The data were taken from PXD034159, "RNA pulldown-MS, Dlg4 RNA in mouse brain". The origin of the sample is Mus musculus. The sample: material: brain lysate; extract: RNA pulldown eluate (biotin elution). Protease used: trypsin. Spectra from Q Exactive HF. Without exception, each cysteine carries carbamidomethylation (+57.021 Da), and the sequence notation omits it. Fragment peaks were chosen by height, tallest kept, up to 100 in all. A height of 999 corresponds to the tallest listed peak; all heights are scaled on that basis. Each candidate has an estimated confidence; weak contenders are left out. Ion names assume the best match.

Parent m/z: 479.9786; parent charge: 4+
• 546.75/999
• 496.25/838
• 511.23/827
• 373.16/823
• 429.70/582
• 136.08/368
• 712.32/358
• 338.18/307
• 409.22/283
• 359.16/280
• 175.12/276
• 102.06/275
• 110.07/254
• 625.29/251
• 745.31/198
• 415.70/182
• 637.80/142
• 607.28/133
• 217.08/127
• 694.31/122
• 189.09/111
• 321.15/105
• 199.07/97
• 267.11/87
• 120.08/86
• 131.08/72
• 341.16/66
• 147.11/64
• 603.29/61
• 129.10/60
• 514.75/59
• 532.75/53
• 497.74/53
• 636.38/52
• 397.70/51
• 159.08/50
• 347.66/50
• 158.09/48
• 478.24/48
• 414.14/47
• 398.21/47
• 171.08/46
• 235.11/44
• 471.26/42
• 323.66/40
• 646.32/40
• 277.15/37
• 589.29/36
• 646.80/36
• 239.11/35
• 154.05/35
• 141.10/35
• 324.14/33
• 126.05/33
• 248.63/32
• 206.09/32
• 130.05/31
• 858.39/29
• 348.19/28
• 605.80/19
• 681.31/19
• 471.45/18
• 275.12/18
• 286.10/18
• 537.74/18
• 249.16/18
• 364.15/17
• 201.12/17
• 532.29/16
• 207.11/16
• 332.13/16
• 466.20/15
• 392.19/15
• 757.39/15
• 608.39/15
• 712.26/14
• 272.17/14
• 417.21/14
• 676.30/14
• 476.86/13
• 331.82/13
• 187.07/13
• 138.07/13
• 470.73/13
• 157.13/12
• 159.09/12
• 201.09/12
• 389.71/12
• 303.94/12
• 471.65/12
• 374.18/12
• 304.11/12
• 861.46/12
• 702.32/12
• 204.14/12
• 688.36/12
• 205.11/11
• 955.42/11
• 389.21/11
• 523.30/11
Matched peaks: 175.12 = y1 +R; 338.18 = y2 +Y; 409.22 = y3 +A; 205.11 = y3++; 496.25 = y4 +S; 248.63 = y4++; 625.29 = y5 +E; 712.32 = y6 +S; 267.11 = b2 +HE; 414.14 = b3 +M[+15.9949]; 745.31 = b6 +PPH; 373.16 = b6++; 858.39 = b7 +I; 429.70 = b7++; 511.23 = b8++ +Y; 341.16 = b8+++; 546.75 = b9++ +A; 603.29 = b10++ +I; 646.80 = b11++ +S; 158.09 = y1-NH3; 321.15 = y2-NH3; 392.19 = y3-NH3; 478.24 = y4-H2O; 607.28 = y5-H2O; 694.31 = y6-H2O; 347.66 = y6-H2O++; 681.31 = b6-CH4SO; 364.15 = b6-H2O++; 537.74 = b9-H2O++; 637.80 = b11-H2O++; 702.32 = b12-H2O++; 239.11 = a2; 131.08 = internal SA-CO; 159.08 = internal SA; 189.09 = internal SE-CO; 199.07 = internal SE-H2O; 201.12 = internal IS; 207.11 = internal YA-CO; 217.08 = internal SE; 235.11 = internal YA; 249.16 = internal IY-CO; 277.15 = internal IY; 286.10 = internal SES-H2O; 304.11 = internal SES; 348.19 = internal IYA; 102.06 = immonium E; 110.07 = immonium H; 136.08 = immonium Y
Sequence: HEM[+15.9949]PPHIYAISESAYR
Estimated probability: 99%
Calculated mass: 1915.8887 Da | Precursor error: -1.8 ppm | Intensity explained: 82% | From protein: Myosin-10 (Myh10, Q61879) | Organism: Mus musculus | Order not shown by the fragments: H1-E2, P4-H6